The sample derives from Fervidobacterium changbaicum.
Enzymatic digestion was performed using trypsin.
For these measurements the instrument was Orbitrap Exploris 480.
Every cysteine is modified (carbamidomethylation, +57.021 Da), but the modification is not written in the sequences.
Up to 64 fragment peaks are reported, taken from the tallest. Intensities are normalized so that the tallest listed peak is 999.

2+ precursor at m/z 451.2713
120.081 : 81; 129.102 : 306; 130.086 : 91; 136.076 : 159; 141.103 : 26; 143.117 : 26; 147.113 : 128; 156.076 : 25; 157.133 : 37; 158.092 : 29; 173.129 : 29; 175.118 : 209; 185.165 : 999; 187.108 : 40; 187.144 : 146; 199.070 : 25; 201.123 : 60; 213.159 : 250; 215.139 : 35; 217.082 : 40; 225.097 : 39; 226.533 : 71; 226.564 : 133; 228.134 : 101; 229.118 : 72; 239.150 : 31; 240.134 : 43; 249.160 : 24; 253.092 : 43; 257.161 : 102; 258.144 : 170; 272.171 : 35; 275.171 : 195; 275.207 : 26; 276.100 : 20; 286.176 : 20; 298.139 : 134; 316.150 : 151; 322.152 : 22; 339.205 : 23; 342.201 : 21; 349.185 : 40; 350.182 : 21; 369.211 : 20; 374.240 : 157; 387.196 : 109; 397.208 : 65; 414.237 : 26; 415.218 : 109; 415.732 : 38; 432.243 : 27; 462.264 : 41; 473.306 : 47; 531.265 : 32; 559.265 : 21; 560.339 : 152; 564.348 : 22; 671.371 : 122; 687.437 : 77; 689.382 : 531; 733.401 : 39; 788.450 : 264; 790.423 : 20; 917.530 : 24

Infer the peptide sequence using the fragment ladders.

From precursor m/z 451.2713 and charge 2+, the neutral mass comes to 900.528 Da.

Series: y; read from: C-terminus; start: water plus a proton (19.018):
y1 147.113: +128.095 = K
y2 275.171: +128.058 = Q
y3 374.240: +99.069 = V
y4 473.306: +99.066 = V
y5 560.339: +87.033 = S
y6 689.382: +129.043 = E
y7 788.450: +99.068 = V
Difference between MH+ and the last y ion: 113.09 = L/I

b-ion ladder, read starting at the N-terminus, from a single proton (1.007):
b2 213.159: +212.152 = possibly L/I + V (order not shown)
b3 342.201: +129.042 = E

For the matched peptide, IVESVVQK, the calculated mass is 900.528 Da. These steps cannot tell L from I.

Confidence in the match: near certain, 99%
Marked peaks: 147.113 y(1) | 275.171 y(2) | 374.240 y(3) | 473.306 y(4) | 560.339 y(5) | 689.382 y(6) | 788.450 y(7) | 213.159 b(2) | 342.201 b(3) | 129.102 y(1)-H2O | 130.086 y(1)-NH3 | 257.161 y(2)-H2O | 258.144 y(2)-NH3 | 671.371 y(6)-H2O | 185.165 a(2) | 187.108 int(SV) | 199.070 int(ES-H2O) | 201.123 int(VE-CO) | 217.082 int(ES) | 228.134 int(VQ) | 229.118 int(VE) | 286.176 int(SVV) | 298.139 int(VES-H2O) | 316.150 int(VES) | 414.237 int(SVVQ) | 415.218 int(VESV)